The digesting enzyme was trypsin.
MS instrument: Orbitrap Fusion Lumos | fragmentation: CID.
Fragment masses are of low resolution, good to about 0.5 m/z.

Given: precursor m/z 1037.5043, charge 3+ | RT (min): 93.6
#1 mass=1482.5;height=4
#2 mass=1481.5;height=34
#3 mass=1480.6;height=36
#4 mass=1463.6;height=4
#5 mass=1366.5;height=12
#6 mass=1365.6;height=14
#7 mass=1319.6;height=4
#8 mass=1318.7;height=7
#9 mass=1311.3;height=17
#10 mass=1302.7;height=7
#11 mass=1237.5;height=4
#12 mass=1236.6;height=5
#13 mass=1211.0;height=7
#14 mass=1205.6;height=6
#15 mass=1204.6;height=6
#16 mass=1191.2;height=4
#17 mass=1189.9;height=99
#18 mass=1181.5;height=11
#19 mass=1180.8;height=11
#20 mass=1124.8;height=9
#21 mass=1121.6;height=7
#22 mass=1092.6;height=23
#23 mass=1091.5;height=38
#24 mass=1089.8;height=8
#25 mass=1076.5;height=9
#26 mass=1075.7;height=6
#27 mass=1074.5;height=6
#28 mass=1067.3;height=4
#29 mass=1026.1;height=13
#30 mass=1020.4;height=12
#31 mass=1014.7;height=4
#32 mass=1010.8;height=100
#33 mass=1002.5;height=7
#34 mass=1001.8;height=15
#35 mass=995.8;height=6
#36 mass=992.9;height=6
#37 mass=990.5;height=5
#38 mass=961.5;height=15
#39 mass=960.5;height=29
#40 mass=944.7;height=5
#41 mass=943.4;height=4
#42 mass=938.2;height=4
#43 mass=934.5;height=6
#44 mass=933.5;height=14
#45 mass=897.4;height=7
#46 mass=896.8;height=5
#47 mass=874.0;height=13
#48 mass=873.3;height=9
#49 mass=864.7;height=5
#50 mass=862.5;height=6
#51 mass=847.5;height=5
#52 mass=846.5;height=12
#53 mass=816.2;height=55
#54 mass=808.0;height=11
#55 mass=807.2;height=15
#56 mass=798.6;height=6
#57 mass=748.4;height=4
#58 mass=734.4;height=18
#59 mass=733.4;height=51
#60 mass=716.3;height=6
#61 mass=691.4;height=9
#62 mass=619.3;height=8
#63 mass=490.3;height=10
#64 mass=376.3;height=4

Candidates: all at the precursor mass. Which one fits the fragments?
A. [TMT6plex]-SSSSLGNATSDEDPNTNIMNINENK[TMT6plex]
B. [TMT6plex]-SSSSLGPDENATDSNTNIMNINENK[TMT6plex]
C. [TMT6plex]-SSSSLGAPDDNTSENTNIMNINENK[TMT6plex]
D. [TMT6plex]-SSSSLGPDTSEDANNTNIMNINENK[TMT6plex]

Answer: A, [TMT6plex]-SSSSLGNATSDEDPNTNIMNINENK[TMT6plex]. The b and y ion matches total 24 for A, 14 for B, 12 for C and 14 for D.

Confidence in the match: 99%
Peak identities: b18²⁺ at 1010.8; b21²⁺ at 1189.9; y12²⁺ at 816.2; y4 at 733.4; y7 at 1091.5; b13 at 1480.6; b13 iso1 at 1481.5; y6 at 960.5; y7 iso1 at 1092.6; y4 iso1 at 734.4; b23²⁺ at 1311.3; y6 iso1 at 961.5; b12 at 1365.6; b8 at 933.5; y5 at 846.5; b12 iso1 at 1366.5; b21-H2O²⁺ at 1180.8; y2 at 490.3; y13²⁺ at 873.3; b5 at 691.4; b19²⁺ at 1076.5; y17²⁺ at 1089.8; y3 at 619.3; b10 at 1121.6; y20²⁺ at 1211.0; y9 at 1318.7; y15²⁺ at 995.8; y8 at 1204.6; b7 at 862.5; y7-NH3 at 1074.5; b8 iso1 at 934.5; y8 iso1 at 1205.6; y4-NH3 at 716.3; y5 iso1 at 847.5; b11 at 1236.6; b11 iso1 at 1237.5; y6-NH3 at 943.4; b13-NH3 at 1463.6; y14²⁺ at 938.2; y9 iso1 at 1319.6; b6 at 748.4